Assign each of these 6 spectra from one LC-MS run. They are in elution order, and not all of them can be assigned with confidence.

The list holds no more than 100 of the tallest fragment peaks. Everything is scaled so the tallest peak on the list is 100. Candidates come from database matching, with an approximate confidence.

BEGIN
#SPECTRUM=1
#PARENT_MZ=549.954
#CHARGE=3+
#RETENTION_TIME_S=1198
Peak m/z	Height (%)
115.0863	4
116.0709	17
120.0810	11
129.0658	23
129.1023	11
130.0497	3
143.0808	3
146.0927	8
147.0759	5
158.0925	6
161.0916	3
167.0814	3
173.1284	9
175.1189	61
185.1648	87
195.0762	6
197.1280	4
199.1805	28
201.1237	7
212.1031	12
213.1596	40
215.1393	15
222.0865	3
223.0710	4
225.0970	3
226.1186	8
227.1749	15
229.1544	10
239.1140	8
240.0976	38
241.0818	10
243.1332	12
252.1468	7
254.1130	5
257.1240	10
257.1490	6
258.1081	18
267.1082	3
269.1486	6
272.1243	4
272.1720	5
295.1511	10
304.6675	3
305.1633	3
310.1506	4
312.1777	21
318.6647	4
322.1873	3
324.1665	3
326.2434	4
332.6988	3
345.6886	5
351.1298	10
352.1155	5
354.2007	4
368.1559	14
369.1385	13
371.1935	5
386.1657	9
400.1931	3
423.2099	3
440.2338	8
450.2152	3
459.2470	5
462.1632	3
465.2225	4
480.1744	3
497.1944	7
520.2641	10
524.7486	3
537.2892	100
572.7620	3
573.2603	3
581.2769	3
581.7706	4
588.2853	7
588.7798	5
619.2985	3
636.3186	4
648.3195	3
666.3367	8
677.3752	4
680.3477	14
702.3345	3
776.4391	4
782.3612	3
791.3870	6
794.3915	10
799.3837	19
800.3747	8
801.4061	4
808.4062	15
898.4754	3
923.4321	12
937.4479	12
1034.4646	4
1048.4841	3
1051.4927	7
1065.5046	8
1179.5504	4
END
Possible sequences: {"VLLE[Methyl]QQEQEPQHR": "uncertain, 60%", "VLLEQQEQE[Methyl]PQHR": "outside chance, 25%", "another sequence or form": "outside chance, 15%"}
The site of the modification is ambiguous.
Peak assignments (top candidate):
158.09,y1-NH3
175.12,y1
185.16,a2
199.18,int(LL-CO)
213.16,b2
226.12,int(PQ)
227.17,int(LL)
229.15,int(LE[Methyl]-CO)
240.10,int(QE-H2O)
254.11,int(E[Methyl]Q-H2O)
257.12,int(QQ)
257.15,int(LE[Methyl])
258.11,int(QE)
269.15,y4++
272.12,int(E[Methyl]Q)
295.15,y2-NH3
312.18,y2
326.24,b3
368.16,int(QQE-H2O)
386.17,int(QQE)
423.21,y3-NH3
440.23,y3
520.26,y4-NH3
537.29,y4
581.28,y9-H2O++
581.77,y9-NH3++
648.32,y5-H2O
666.34,y5
794.39,y6
923.43,y7
1034.46,y8-NH3
1051.49,y8
1179.55,y9

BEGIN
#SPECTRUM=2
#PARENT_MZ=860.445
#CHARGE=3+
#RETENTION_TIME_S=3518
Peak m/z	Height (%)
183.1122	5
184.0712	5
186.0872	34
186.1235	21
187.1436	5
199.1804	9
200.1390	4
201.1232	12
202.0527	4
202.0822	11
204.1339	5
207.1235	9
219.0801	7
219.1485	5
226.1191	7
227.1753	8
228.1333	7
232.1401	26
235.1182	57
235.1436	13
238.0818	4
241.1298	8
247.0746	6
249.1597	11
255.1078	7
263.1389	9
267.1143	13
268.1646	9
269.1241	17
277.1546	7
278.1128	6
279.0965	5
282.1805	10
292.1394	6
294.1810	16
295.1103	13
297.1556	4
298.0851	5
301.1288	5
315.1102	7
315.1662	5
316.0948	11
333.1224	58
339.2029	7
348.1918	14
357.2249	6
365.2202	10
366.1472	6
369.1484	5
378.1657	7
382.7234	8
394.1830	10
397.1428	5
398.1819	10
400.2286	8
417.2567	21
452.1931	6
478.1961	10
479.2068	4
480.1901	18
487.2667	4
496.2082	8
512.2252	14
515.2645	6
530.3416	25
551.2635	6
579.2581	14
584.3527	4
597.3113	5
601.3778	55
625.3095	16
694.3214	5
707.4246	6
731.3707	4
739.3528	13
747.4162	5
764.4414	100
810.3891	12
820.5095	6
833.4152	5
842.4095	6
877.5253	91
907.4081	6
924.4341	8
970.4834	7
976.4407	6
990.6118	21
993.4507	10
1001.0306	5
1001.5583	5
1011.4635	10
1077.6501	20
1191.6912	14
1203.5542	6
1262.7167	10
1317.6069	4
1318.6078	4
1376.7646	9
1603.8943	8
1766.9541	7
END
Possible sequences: {"NAM[Oxidation]FVPHYNLNANSIIYALK[Carbamidomethyl]GR": "outside chance, 35%", "NAM[Oxidation]FVPHYNLNANSILYALK[Carbamidomethyl]GR": "outside chance, 35%", "another sequence or form": "outside chance, 30%"}
The I/L forms fit the peaks equally well.
Peak assignments (top candidate):
183.11,int(SI-H2O)
184.07,int(NS-H2O)
186.09,b2
199.18,int(II-CO)
200.14,int(NL-CO)
201.12,int(SI)
202.08,int(NS)
207.12,int(PH-CO)
219.08,int(AM[Oxidation])
227.18,int(II)
228.13,int(NL)
232.14,y2
235.12,int(PH)
249.16,int(IY-CO)
267.11,int(M[Oxidation]F-CO)
269.12,b3-CH4SO
277.15,int(IY)
278.11,int(YN)
295.11,int(M[Oxidation]F)
297.16,int(NSI-H2O)
301.13,int(HY)
315.11,b3-H2O
315.17,int(NSI)
316.09,b3-NH3
333.12,b3
348.19,int(IYA)
366.15,int(AM[Oxidation]F)
382.72,y6++
398.18,b7-H2O++
400.23,y3-NH3
417.26,y3
452.19,a4
480.19,b4
512.23,int(PHYN)
515.26,b5-CH4SO
530.34,y4
551.26,a5
579.26,b5
584.35,y5-NH3
601.38,y5
625.31,int(PHYNL)
739.35,int(PHYNLN)
747.42,y6-NH3
764.44,y6
877.53,y7
976.44,b8
990.61,y8
1001.03,y17++
1077.65,y9
1191.69,y10
1203.55,b10
1262.72,y11
1317.61,b11
1318.61,b11 13C
1376.76,y12
1603.89,y14
1766.95,y15

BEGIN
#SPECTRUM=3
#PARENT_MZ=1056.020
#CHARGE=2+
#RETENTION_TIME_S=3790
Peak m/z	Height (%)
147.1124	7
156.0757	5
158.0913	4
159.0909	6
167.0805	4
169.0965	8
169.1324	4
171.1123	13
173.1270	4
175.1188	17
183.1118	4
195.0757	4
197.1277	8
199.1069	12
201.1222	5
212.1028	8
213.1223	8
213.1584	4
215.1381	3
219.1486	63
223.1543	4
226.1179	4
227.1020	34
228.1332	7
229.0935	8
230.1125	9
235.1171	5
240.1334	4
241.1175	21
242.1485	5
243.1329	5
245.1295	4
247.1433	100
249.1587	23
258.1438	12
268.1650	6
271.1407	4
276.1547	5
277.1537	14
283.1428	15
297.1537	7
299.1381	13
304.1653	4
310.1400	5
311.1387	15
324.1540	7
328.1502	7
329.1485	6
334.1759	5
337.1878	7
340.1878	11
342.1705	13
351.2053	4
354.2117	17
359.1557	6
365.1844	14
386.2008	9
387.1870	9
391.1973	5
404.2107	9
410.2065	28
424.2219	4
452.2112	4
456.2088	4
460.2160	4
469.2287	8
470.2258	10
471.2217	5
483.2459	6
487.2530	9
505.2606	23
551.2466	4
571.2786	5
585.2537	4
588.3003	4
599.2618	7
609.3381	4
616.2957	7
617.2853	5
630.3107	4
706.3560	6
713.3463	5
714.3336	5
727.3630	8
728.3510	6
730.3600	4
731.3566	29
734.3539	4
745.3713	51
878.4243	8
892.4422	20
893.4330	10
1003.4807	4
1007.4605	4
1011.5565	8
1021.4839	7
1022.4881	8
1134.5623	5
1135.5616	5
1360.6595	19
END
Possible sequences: {"VFYLGGNPEIEFPE[Methyl]TQEK": "favoured, 80%", "VFYLGGNPEIE[Methyl]FPETQEK": "outside chance, 5%"}
The site of the modification is ambiguous.
Peak assignments (top candidate):
147.11,y1
219.15,a2
228.13,int(LGG)
229.09,int(GGN)
247.14,b2
258.14,y2-H2O
276.15,y2
334.18,int(YLG)
340.19,int(PEI)
359.16,int(TQE)
386.20,y3-H2O
387.19,y3-NH3
391.20,int(YLGG)
404.21,y3
410.21,b3
424.22,int(FYL)
469.23,int(PEIE)
470.23,int(PE[Methyl]TQ)
487.25,y4-H2O
505.26,y4
599.26,int(PE[Methyl]TQE)
616.30,int(PEIEF)
630.31,y5-H2O
713.35,int(PEIEFP)
727.36,y6-H2O
728.35,y6-NH3
734.35,b7-NH3
745.37,y6
892.44,y7
1021.48,y8
1022.49,y8 13C
1134.56,y9
1135.56,y9 13C
1360.66,y11

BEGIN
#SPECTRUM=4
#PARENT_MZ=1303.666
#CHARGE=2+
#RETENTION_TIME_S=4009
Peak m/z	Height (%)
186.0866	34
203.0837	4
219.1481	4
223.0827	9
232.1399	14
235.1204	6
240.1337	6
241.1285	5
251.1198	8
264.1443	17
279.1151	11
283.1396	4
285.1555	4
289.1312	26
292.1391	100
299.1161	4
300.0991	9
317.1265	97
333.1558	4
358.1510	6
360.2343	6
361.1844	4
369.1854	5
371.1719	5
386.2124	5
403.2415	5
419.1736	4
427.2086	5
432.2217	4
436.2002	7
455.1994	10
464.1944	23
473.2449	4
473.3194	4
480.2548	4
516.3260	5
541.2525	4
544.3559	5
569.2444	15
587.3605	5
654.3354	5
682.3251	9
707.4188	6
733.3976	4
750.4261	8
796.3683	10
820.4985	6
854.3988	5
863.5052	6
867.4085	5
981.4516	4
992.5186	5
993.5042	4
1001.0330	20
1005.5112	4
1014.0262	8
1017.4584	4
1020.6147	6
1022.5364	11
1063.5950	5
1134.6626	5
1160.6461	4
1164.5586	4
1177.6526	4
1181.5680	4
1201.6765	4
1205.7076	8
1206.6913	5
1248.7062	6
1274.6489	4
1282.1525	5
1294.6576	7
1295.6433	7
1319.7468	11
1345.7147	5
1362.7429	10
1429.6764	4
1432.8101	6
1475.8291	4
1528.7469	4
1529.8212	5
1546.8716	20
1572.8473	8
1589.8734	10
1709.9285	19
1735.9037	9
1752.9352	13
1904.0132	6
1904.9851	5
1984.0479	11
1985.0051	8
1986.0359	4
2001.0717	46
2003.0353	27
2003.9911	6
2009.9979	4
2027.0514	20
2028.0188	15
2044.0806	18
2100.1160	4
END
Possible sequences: no reliable match

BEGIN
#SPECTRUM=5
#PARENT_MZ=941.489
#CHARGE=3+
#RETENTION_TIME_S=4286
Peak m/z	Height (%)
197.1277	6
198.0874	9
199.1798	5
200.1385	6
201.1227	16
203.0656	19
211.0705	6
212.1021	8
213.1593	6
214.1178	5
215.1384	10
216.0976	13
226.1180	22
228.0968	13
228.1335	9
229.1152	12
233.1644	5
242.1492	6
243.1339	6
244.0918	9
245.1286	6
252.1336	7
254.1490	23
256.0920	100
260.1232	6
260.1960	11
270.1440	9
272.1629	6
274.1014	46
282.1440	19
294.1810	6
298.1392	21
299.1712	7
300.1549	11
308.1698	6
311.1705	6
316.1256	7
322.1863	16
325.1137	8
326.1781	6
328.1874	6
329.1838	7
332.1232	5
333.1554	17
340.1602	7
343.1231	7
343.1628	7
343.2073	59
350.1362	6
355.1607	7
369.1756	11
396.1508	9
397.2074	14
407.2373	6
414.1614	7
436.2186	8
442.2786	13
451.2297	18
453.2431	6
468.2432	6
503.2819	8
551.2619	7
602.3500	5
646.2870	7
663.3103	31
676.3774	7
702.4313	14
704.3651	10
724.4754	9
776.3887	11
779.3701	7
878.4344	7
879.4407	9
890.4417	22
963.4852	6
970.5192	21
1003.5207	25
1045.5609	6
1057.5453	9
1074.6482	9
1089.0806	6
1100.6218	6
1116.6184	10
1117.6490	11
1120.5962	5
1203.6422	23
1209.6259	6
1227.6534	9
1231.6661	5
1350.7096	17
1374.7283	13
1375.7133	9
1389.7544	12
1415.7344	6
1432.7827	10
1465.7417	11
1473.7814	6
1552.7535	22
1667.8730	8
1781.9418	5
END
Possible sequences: {"DSAISATPAEVLGHVFGLSPQE[Methyl]VNELK": "uncertain, 40%", "another sequence or form": "uncertain, 60%"}
Peak assignments:
203.07,b2
252.13,int(ATP-H2O)
256.09,b3-H2O
260.12,int(SAT)
260.20,y2
270.14,int(ATP)
274.10,b3
282.14,int(AEV-H2O)
298.14,int(PAE)
300.15,int(AEV)
308.17,int(LGH)
343.16,int(VNE)
369.18,b4-H2O
397.21,int(PAEV)
407.24,int(VLGH)
468.24,int(PQE[Methyl]V)
503.28,y4
602.35,y5
970.52,y8
1057.55,y9
1089.08,y20++
1227.65,y11
1374.73,y12
1473.78,y13
1667.87,y15

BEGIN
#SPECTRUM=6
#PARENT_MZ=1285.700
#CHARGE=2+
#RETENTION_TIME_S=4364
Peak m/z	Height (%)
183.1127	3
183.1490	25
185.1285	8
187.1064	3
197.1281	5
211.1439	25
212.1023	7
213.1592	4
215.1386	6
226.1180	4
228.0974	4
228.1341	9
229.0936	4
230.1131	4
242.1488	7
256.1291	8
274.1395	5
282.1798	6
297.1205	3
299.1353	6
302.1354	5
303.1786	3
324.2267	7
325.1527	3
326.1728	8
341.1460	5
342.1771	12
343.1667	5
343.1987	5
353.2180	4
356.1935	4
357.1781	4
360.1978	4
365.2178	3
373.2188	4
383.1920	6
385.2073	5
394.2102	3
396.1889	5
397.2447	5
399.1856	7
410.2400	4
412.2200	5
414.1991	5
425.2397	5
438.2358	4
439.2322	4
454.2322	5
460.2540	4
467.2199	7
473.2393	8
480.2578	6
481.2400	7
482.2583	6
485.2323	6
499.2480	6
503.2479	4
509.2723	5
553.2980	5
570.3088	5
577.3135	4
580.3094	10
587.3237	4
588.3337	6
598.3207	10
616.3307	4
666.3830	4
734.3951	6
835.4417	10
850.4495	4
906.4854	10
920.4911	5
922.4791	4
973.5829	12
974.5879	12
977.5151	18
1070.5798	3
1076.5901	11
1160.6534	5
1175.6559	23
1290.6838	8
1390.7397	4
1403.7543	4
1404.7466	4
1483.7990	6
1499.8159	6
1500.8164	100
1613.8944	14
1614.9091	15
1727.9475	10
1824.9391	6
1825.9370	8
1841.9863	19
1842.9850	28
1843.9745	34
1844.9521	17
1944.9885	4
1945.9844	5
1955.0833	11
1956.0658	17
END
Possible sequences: no confident match

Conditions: Digested with trypsin. The fragments were produced by HCD.